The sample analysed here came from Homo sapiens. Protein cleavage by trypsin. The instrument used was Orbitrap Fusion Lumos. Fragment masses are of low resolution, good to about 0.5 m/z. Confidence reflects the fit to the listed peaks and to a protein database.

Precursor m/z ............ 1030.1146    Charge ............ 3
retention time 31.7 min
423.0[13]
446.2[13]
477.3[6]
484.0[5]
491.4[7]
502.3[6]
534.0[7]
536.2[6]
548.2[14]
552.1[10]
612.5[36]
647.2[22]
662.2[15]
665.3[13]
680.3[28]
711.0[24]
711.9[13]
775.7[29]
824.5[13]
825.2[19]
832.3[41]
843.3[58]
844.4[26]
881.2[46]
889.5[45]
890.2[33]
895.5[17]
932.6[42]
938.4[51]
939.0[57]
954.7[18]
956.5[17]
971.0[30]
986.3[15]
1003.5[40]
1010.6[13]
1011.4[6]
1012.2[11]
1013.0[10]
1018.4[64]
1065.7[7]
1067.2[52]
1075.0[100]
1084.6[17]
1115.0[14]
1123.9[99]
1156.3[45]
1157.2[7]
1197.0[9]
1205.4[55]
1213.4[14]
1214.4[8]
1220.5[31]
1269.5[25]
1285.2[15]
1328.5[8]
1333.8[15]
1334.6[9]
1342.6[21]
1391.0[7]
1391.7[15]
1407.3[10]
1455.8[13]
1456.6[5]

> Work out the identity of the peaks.
y4+ 552.1; y5+ 680.3; y6+ 843.3; y7+ 956.5; y8+ 1084.6; y9+ 1213.4; y10+ 1328.5; b2+ 446.2; b6++ 491.4; b7++ 548.2; b8++ 612.5; b11++ 824.5; b12++ 881.2; b14++ 1003.5; b15++ 1067.2; b16++ 1123.9; b17++ 1205.4; b18++ 1269.5; b19++ 1333.8; b20++ 1391.0; b21++ 1455.8; b21+++ 971.0; y5-H2O+ 662.2; b9-H3PO4++ 647.2; b10-H3PO4++ 711.0; b11-H3PO4++ 775.7; b12-H3PO4++ 832.3; b15-H3PO4++ 1018.4; b16-H3PO4++ 1075.0; b17-H3PO4++ 1156.3; b18-H3PO4++ 1220.5; b20-H3PO4++ 1342.6; y3+ or b5++ 423.0; b13-H3PO4++ or b19+++ 889.5; b13++ or b21-H3PO4+++ 938.4; y9+ iso1 1214.4

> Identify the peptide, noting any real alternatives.
1. (+229.16)-TDRLEHLES(+79.97)QELDEQIYQEDEC(+57.02) (prob. 0.99)

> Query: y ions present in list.
y4, y5, y6, y7, y8, y9 and y10.

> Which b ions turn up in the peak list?
b2, b6, b7, b8, b11, b12, b14, b15, b16, b17, b18, b19, b20 and b21.

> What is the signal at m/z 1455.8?
The ion observed at m/z 1455.8 is b21++. It represents the first 21 residues (TDRLEHLESQELDEQIYQEDE), charge 2+.